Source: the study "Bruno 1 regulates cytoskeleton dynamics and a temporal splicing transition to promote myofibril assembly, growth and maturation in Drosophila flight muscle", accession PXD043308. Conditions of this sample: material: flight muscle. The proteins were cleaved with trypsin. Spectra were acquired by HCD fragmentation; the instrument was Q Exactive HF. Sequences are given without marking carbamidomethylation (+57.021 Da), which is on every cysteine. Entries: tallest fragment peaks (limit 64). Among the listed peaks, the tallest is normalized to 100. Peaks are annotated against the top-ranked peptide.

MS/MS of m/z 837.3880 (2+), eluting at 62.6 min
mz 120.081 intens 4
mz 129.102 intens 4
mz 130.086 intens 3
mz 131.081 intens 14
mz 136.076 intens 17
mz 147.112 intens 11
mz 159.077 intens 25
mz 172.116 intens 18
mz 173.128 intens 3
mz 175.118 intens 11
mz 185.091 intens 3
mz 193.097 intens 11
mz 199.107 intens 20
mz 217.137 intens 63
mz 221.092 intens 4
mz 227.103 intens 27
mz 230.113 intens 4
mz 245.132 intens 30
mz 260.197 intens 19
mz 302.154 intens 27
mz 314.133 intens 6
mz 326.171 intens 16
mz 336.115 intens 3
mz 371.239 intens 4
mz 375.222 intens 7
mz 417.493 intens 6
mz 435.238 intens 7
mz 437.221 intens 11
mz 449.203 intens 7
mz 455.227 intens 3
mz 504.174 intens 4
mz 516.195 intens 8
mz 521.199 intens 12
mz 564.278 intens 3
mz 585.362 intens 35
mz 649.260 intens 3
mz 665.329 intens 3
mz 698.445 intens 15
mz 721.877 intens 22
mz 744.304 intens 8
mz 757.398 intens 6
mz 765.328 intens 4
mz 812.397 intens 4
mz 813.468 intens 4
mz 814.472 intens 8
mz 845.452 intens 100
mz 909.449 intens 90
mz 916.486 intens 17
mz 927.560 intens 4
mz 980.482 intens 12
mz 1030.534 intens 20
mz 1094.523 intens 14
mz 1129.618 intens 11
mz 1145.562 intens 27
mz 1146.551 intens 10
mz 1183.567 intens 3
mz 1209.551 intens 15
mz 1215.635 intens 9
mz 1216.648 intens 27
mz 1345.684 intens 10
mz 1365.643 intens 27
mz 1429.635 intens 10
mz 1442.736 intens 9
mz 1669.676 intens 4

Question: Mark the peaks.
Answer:
mz,ion
120.081,Imm-F
136.076,Imm-Y
175.118,y1
217.137,a2
245.132,b2
302.154,b3
336.115,internal GYD
371.239,y3-CH4SO
435.238,y3
449.203,internal LGYD
455.227,y7^2+
564.278,y4
665.329,y5
765.328,b7
812.397,y6
845.452,y7-CH4SO
909.449,y7
916.486,y8-CH4SO
980.482,y8
1030.534,y9-CH4SO
1094.523,y9
1145.562,y10-CH4SO
1209.551,y10
1365.643,y12-CH4SO
1429.635,y12

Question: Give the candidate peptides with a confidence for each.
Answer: MLGYDNAPFTELM(+15.99)R (almost certain, 99%)

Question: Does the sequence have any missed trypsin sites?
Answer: Zero missed sites.

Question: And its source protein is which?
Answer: Probable citrate synthase, mitochondrial (Cs1, Q9W401), residues 244 to 257; number of other genes with the same peptide: 1.

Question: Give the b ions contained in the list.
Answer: b2, b3 and b7.